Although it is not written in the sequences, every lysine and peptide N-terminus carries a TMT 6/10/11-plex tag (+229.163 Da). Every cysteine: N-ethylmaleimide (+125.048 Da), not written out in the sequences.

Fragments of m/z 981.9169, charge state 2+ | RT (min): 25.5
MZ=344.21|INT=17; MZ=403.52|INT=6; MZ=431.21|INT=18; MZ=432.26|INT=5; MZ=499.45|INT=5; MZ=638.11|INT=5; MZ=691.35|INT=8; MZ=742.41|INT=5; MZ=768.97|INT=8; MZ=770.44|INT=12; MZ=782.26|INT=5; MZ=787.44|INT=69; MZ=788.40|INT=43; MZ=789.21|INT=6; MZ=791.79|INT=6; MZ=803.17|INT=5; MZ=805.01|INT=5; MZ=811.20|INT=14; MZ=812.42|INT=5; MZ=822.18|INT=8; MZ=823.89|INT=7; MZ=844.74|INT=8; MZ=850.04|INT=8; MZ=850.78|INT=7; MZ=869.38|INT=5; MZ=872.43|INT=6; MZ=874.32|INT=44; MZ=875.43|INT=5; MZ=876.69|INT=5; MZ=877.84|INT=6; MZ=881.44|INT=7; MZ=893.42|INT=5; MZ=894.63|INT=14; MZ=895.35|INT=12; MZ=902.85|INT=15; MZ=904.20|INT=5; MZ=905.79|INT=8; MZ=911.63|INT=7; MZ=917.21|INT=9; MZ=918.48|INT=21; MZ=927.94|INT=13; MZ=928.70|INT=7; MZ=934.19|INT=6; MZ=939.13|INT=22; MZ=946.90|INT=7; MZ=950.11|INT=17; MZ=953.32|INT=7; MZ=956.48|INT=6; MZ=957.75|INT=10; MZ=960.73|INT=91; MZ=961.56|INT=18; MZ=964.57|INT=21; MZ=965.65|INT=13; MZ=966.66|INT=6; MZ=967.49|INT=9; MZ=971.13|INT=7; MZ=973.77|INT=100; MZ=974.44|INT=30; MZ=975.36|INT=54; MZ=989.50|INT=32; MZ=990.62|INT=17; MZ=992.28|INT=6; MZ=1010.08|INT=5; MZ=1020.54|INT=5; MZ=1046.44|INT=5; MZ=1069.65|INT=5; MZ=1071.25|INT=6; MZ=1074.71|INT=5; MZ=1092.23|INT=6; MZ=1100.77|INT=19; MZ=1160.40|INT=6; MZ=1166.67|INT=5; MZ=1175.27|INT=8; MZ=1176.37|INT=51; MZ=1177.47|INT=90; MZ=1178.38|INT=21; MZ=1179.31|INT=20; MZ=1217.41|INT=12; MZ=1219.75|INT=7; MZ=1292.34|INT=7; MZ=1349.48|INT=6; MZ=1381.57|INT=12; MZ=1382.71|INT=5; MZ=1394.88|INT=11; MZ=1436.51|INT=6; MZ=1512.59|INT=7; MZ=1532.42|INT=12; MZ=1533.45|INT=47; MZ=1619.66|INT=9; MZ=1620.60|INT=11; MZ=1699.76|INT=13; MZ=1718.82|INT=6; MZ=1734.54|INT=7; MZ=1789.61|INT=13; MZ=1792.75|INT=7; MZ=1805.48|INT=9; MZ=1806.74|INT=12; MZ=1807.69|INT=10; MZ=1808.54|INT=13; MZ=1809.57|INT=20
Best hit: NSPSGDSDCYMNYR
Certainty: 90%
Modifications: only the fixed ones
Monoisotopic mass: 1961.8087 Da
Matched intensity: 34%
Bond coverage: 6 of 13
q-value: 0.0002
Neutral mass: 1961.819 Da
Identified fragments: p-NH3++ at 973.77, b_6 at 787.44, y_8 at 1176.37, b_7 at 874.32, b_6 isotope at 788.40, b_8 at 989.50, y_6 at 974.44, b_2 at 431.21, b_1 at 344.21, b_8 isotope at 990.62, y_12 at 1532.42, b_6-NH3 at 770.44, b_9 at 1217.41, y_13 isotope at 1620.60, y_13 at 1619.66, y_6-H2O at 956.48, y_7-H2O at 1071.25, b_7 isotope at 875.43, b_2 isotope at 432.26

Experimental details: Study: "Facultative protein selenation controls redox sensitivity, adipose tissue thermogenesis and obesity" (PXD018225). The sample was obtained from Mus musculus. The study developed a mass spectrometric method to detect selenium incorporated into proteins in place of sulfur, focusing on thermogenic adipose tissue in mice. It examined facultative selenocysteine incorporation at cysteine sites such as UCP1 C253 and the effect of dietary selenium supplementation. Digestion of the proteins employed trypsin. Spectra from LTQ Orbitrap Velos, fragmentation method CID. Low-resolution MS/MS; allow 0.5 m/z on fragment masses.